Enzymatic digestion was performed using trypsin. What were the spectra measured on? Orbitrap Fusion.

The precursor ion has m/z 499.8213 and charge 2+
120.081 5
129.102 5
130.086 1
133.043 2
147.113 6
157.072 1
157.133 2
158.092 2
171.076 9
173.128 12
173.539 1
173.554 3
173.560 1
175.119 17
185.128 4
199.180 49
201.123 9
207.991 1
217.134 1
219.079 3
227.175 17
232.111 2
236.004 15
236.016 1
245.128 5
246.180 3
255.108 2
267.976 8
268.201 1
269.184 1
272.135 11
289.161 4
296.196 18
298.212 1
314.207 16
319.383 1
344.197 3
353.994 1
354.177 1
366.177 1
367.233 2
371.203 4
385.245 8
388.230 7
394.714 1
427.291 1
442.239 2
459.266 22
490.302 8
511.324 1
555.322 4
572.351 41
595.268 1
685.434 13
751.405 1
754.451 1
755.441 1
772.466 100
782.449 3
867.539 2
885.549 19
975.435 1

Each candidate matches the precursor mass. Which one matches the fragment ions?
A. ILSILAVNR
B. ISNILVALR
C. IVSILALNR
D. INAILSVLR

Answer: A

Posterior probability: 0.99
Interpreted peaks: internal-LA-CO 157.133; y1-NH3 158.092; internal-LS-CO 173.128; y1 175.119; internal-LA 185.128; a2 199.180; internal-LS 201.123; b2 227.175; y2-NH3 272.135; y2 289.161; b3-H2O 296.196; internal-ILA 298.212; b3 314.207; y3-NH3 371.203; internal-SILA 385.245; y3 388.230; b4 427.291; y4-NH3 442.239; y4 459.266; y5-NH3 555.322; y5 572.351; y6 685.434; y7-H2O 754.451; y7-NH3 755.441; y7 772.466; y8-H2O 867.539; y8 885.549